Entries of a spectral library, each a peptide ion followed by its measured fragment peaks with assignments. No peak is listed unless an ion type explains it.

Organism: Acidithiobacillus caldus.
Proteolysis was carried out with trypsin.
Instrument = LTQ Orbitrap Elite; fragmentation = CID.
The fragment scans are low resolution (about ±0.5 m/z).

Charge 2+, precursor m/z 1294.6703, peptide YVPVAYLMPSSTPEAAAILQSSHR
431.3 | 44 "a4"
530.4 | 21 "b5"
614.4 | 47 "y5"
675.3 | 85 "b6-H2O"
693.5 | 37 "b6"
727.4 | 73 "y6"
728.4 | 32 "y6 isotope"
826.5 | 67 "y16^2+"
840.4 | 44 "y7"
892.3 | 36 "y17^2+"
909.7 | 34 "a8"
911.5 | 38 "y8"
937.5 | 109 "b8"
938.6 | 46 "b8 isotope"
982.7 | 31 "y9"
1053.6 | 55 "y10"
1054.5 | 16 "y10 isotope"
1163.9 | 515 "y22^2+"
1279.8 | 239 "y12"
1280.8 | 156 "y12 isotope"
1380.8 | 44 "y13"
1381.9 | 29 "y13 isotope"
1467.9 | 31 "y14"
1554.9 | 44 "y15"
1555.9 | 46 "y15 isotope"
1633.8 | 26 "y16-H2O"
1651.8 | 999 "y16"
1652.8 | 796 "y16 isotope"
1782.8 | 211 "y17"
1783.9 | 205 "y17 isotope"
1862.1 | 22 "b18"
1896.2 | 93 "y18"
1897.2 | 92 "y18 isotope"
Assignment confidence: high

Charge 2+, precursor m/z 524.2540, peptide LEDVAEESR
175.1 | 57 "y1"
215.1 | 159 "a2"
243.1 | 287 "b2"
245.1 | 37 "y2-NH3"
262.1 | 214 "y2"
358.2 | 213 "b3"
391.2 | 144 "y3"
429.3 | 256 "a4"
457.2 | 273 "b4"
458.3 | 52 "b4 isotope"
500.3 | 40 "a5"
502.3 | 153 "y4-H2O"
515.2 | 808 "precursor-H2O^2+"
591.3 | 780 "y5"
592.2 | 128 "y5 isotope"
657.4 | 71 "b6"
690.4 | 183 "y6"
691.5 | 40 "y6 isotope"
805.4 | 999 "y7"
806.4 | 269 "y7 isotope"
Assignment confidence: high

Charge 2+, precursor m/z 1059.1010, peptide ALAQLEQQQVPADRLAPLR
385.3 | 195 "y3"
456.3 | 158 "y4"
569.4 | 737 "y5"
570.4 | 199 "y5 isotope"
682.5 | 108 "y12^2+"
707.5 | 131 "y6-H2O"
708.5 | 342 "y6-NH3"
709.5 | 153 "y6-NH3 isotope"
725.5 | 978 "y6"
726.5 | 404 "y6 isotope"
746.7 | 966 "y13^2+"
754.5 | 114 "b7"
882.5 | 146 "b8"
883.4 | 106 "b8 isotope"
991.6 | 999 "y9-NH3"
992.6 | 506 "y9-NH3 isotope"
1008.6 | 217 "y9"
1010.6 | 193 "b9"
1011.7 | 121 "b9 isotope"
1023.6 | 107 "y18^2+"
1050.0 | 187 "precursor-H2O^2+"
1090.7 | 190 "y10-NH3"
1091.7 | 163 "y10-NH3 isotope"
1109.7 | 433 "b10"
1110.6 | 189 "b10 isotope"
1218.7 | 147 "y11-NH3"
1346.8 | 111 "y12-NH3"
1733.0 | 281 "b16"
1734.0 | 187 "y15"
1943.1 | 125 "b18"
1944.1 | 169 "b18 isotope"
Assignment confidence: high

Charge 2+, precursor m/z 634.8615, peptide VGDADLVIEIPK
244.2 | 391 "y2 or a3"
272.2 | 137 "b3"
357.3 | 298 "y3"
458.4 | 335 "b5"
486.3 | 451 "y4"
571.5 | 514 "b6"
585.5 | 127 "y11^2+"
599.4 | 999 "y5"
625.9 | 747 "precursor-H2O^2+"
670.4 | 413 "b7"
698.5 | 924 "y6"
811.8 | 639 "y7"
912.6 | 430 "b9"
926.7 | 621 "y8"
1169.7 | 175 "y11"
Assignment confidence: high

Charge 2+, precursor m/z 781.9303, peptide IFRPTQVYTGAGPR
312.2 | 51 "y3-NH3"
417.3 | 181 "b3"
558.3 | 44 "y6"
704.3 | 39 "y7-NH3"
721.4 | 91 "y7"
722.4 | 50 "y7 isotope"
743.4 | 44 "b6"
773.1 | 999 "precursor-H2O^2+"
814.6 | 48 "a7"
820.5 | 70 "y8"
1005.6 | 42 "b8"
1106.6 | 66 "b9"
1146.7 | 555 "y11"
1147.7 | 227 "y11 isotope"
1163.7 | 52 "b10"
1234.9 | 73 "b11"
1235.9 | 41 "b11 isotope"
1291.8 | 70 "b12"
1292.7 | 56 "b12 isotope"
Assignment confidence: high